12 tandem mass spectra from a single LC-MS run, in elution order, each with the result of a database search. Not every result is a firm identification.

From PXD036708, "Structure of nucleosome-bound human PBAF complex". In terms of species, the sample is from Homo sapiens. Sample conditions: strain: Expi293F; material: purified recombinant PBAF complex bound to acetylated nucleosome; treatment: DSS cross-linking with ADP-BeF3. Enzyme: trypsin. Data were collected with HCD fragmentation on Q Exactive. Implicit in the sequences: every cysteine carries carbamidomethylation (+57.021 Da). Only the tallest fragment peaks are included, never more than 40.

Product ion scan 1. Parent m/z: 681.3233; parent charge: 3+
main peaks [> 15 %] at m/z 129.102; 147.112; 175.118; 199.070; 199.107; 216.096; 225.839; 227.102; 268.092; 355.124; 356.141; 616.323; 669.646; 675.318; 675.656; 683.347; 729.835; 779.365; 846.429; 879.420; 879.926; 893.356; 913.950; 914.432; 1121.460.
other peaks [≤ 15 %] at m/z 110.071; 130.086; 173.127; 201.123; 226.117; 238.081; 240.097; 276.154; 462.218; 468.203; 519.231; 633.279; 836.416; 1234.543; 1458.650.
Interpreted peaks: 129.10 y1-H2O, 130.09 y1-NH3, 147.11 y1, 173.13 int(SI-CO), 199.07 b2-NH3, 199.11 int(PE-CO), 201.12 int(SI), 216.10 b2, 227.10 int(PE), 268.09 b3-NH3, 276.15 y2, 355.12 b4-NH3, 356.14 int(PEE), 462.22 y4, 468.20 b5-NH3, 675.32 p-H2O(3+), 675.66 p-NH3(3+), 729.84 y13(2+), 779.37 y14(2+), 846.43 y8, 879.42 y16(2+), 879.93 y16(2+) 13C, 913.95 y17(2+), 1458.65 y13
Candidate peptides:
1. SQS(-18.01)SIVPEEEQAANKGEEK	30%
2. SQSS(-18.01)IVPEEEQAANKGEEK	5%
3. something else	65%

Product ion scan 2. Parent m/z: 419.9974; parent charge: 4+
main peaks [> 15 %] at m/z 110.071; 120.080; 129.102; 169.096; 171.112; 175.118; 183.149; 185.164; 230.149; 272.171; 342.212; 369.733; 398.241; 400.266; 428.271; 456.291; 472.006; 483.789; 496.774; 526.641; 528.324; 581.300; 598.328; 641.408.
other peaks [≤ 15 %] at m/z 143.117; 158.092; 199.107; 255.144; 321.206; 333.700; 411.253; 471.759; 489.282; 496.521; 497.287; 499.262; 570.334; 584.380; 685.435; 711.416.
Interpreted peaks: 143.12 int(GI-CO), 158.09 y1-NH3, 169.10 int(PA), 171.11 int(GI), 175.12 y1, 185.16 a2, 230.15 int(TK), 342.21 y3-NH3, 398.24 int(TKPA), 428.27 y8(2+), 456.29 y4, 483.79 y9(2+), 496.77 b9(2+), 499.26 int(LRDN), 526.64 y14(3+), 570.33 a5, 581.30 b5-NH3, 584.38 y5, 598.33 b5, 685.44 y6, 711.42 b6
Candidate peptides:
1. VLRDNIQ(-17.03)GITKPAIR	90%
Formula: C74H129N23O21
Monoisotopic mass: 1675.9733 Da
Cleavages seen: 8 of 14
Species: Homo sapiens

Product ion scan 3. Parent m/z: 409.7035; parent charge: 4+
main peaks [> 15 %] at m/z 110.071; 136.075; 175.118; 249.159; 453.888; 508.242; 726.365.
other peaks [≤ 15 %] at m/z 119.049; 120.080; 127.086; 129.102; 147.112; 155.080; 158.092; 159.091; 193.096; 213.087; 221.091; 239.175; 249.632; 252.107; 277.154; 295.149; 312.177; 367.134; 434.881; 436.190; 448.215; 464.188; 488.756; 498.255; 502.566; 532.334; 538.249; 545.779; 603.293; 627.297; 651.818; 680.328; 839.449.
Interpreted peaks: 110.07 Imm-H, 127.09 int(GP-CO), 136.08 Imm-Y, 155.08 int(GP), 158.09 y1-NH3, 159.09 Imm-W, 175.12 y1, 193.10 int(YG-CO), 213.09 int(PD), 221.09 int(YG), 249.16 a2, 249.63 y3(2+), 252.11 int(NH), 277.15 b2, 295.15 y2-NH3, 312.18 y2, 367.13 int(DNH), 434.88 y10(3+), 453.89 y11(3+), 464.19 int(PDNH), 488.76 y7(2+), 498.26 y3, 508.24 y12(3+), 545.78 y8(2+), 603.29 y9(2+), 627.30 y4, 651.82 y10(2+), 680.33 y11(2+), 726.37 y5, 839.45 y6
Candidate peptides:
1. LYGPDNHLVEWHR	99%
Formula: C75H106N22O20
Monoisotopic mass: 1634.7954 Da
Cleavages seen: 12 of 12

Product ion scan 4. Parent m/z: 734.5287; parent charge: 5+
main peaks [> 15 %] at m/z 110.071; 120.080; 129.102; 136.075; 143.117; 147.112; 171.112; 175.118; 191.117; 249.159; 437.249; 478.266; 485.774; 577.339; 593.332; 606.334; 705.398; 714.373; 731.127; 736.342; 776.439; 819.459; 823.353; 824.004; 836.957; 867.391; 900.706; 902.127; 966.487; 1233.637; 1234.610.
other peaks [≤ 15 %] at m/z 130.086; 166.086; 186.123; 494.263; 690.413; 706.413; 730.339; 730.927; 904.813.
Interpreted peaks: 110.07 Imm-H, 120.08 b3-H2O(2+), 129.10 y1-H2O, 130.09 y1-NH3, 147.11 y1, 186.12 b2, 478.27 y4, 577.34 y5, 690.41 y6, 730.34 p-H2O(5+), 819.46 y7, 823.35 b22(3+), 900.71 b24(3+), 966.49 y8
Candidate peptides:
1. GKAESLIHCSQCENSGHPSCLDMTM(+15.99)ELVSMIK at M+3	55%
2. GKAESLIHCSQCENSGHPSCLDM(+15.99)TMELVSMIK at M+3	30%
3. something else	15%
Species: Homo sapiens

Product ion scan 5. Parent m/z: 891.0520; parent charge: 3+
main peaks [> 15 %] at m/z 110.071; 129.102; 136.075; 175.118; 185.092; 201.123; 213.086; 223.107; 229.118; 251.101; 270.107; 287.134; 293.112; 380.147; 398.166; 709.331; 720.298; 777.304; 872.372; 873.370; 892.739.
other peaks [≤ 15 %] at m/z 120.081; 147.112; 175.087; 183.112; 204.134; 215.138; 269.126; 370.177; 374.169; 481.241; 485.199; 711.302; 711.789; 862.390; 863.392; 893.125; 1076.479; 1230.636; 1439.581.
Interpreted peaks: 129.10 y1-H2O, 136.08 Imm-Y, 147.11 y1, 201.12 a2, 204.13 y2, 229.12 b2, 374.17 b3-H2O, 481.24 y5, 485.20 b4-H2O, 709.33 y7, 711.79 y13-NH3(2+), 720.30 y13(2+), 1439.58 y13
Candidate peptides:
1. EVYE(-18.01)GEVTELTPCETENPMGGYGK	20%
2. EVYEGEVT(-18.01)ELTPCETENPMGGYGK	5%
3. something else	75%

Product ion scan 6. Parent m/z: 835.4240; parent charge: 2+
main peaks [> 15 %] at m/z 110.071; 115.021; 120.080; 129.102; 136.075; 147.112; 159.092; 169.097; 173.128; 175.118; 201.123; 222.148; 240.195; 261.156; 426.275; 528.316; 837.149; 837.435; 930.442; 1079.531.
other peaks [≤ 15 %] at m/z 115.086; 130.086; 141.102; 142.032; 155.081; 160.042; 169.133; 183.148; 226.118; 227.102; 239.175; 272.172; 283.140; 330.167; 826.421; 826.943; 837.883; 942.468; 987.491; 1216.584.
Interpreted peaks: 110.07 Imm-H, 120.08 Imm-F, 136.08 Imm-Y, 159.09 Imm-W, 175.12 y1, 826.42 p-H2O(2+), 942.47 y7, 1079.53 y8
Candidate peptides:
1. KIWYHTFYNELR	70%
2. something else	30%

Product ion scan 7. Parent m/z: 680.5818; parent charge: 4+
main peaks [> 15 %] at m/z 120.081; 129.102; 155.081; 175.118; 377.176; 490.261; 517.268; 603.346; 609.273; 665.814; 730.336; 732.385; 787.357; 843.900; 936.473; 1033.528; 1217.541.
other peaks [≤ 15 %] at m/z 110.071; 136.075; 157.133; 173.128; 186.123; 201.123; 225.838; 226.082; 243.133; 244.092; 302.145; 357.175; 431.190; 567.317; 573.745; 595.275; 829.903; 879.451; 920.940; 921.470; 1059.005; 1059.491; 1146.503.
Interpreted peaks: 120.08 Imm-F, 155.08 int(PG), 173.13 int(LS-CO), 175.12 y1, 186.12 b2, 201.12 int(LS), 226.08 int(EN-H2O), 243.13 int(IE), 244.09 int(EN), 357.18 int(IEN), 377.18 y3, 431.19 int(PGFE), 490.26 y4, 517.27 y9(2+), 603.35 y5, 609.27 b12(2+), 665.81 b13(2+), 730.34 b14(2+), 732.39 y6, 787.36 b15(2+), 843.90 b16(2+), 879.45 y7, 920.94 b18(2+), 936.47 y8, 1033.53 y9, 1146.50 b11, 1217.54 b12
Candidate peptides:
1. GKEDGKD(-18.01)SEFAAIENLPGFELLSDR	30%
2. GKED(-18.01)GKDSEFAAIENLPGFELLSDR	30%
3. GKE(-18.01)DGKDSEFAAIENLPGFELLSDR	10%
4. GKEDGKDS(-18.01)EFAAIENLPGFELLSDR	10%
5. something else	20%
Species: Homo sapiens

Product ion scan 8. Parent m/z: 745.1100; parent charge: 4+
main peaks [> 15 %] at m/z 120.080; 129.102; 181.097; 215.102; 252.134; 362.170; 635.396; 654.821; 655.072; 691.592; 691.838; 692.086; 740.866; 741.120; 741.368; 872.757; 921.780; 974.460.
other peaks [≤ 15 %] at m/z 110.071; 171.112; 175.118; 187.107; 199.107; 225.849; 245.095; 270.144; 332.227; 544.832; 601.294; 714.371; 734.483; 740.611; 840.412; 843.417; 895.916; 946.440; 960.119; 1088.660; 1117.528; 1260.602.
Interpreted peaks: 120.08 Imm-F, 129.10 y1-H2O, 171.11 int(IG), 181.10 int(PT-H2O), 187.11 a2, 199.11 int(PT), 215.10 b2, 252.13 int(PTA-H2O), 270.14 int(PTA), 332.23 y3, 362.17 b3, 601.29 y6, 654.82 y25(4+), 655.07 y25(4+) 13C, 714.37 y7, 740.61 p-H2O(4+), 740.87 p-NH3(4+), 741.12 p-NH3(4+) 13C, 741.37 p-NH3(4+) 13C2, 840.41 y24(3+), 843.42 y8, 872.76 y25(3+), 921.78 y26(3+), 960.12 y27(3+), 974.46 y9, 1117.53 y21(2+)
Candidate peptides:
1. VDFPTAIGMVVERDDGSTLMEID(-18.01)GDKGK	20%
2. VDFPTAIGMVVERDDGSTLMEIDGD(-18.01)KGK	20%
3. something else	60%

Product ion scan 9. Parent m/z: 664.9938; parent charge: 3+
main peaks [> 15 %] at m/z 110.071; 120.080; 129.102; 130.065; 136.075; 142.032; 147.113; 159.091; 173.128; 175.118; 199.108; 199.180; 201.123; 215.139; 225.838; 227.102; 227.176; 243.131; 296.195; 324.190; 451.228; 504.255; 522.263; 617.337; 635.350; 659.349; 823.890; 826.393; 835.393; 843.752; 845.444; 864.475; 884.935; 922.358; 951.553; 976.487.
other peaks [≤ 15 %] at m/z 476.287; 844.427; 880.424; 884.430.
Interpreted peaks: none made
Candidate peptides: unassigned

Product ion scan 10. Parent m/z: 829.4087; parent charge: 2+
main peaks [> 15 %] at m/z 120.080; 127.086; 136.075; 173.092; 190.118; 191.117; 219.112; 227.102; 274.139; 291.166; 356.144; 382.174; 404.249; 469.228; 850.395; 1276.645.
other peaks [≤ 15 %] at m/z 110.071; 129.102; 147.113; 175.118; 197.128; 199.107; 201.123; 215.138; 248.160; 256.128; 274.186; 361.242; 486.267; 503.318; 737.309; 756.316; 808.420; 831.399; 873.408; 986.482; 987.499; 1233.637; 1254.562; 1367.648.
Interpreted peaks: 129.10 y1-H2O, 136.08 Imm-Y, 147.11 y1
Candidate peptides:
1. YPEEISSM(+15.99)VLSKMK	15%
2. YPEEISSMVLSKM(+15.99)K	10%
3. something else	75%

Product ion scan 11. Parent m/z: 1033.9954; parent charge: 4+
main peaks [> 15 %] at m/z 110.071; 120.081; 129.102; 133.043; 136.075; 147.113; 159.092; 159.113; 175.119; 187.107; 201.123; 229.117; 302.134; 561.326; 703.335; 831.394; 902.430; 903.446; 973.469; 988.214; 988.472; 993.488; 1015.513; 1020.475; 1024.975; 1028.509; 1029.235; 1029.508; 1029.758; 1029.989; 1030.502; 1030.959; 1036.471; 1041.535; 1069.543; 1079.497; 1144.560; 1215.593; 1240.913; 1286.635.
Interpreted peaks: 120.08 Imm-F, 129.10 y1-H2O, 133.04 Imm-C(cam), 136.08 Imm-Y, 147.11 y1, 561.33 y5
Candidate peptides:
1. TACYDIDVEVDDPLKAQMSNFLASTTNQQEIASLDVK at M+3	50%
2. something else	50%

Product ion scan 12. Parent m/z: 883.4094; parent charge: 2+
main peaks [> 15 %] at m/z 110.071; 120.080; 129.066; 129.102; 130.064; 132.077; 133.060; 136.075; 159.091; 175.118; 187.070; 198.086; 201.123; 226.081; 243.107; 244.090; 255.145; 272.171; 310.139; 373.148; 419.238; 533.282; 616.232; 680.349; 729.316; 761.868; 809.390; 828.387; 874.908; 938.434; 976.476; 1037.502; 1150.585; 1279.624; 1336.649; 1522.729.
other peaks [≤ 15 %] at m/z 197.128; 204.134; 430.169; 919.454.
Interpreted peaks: 120.08 Imm-F, 159.09 Imm-W, 175.12 y1, 187.07 int(GE), 226.08 b2-H2O, 244.09 b2, 255.15 y2-NH3, 272.17 y2, 373.15 int(WGE), 419.24 y3, 430.17 b3, 533.28 y4, 616.23 b5, 680.35 y5, 729.32 b6, 761.87 y12(2+), 809.39 y6, 828.39 b7, 938.43 y7, 1037.50 y8, 1150.59 y9, 1279.62 y10, 1336.65 y11, 1522.73 y12
Candidate peptides:
1. N(+0.98)QWGEIVEEFNFPR	85%
2. NQ(+0.98)WGEIVEEFNFPR	15%
Formula: C81H112N20O25
Monoisotopic mass: 1764.8107 Da
Cleavages seen: 12 of 13
Species: Homo sapiens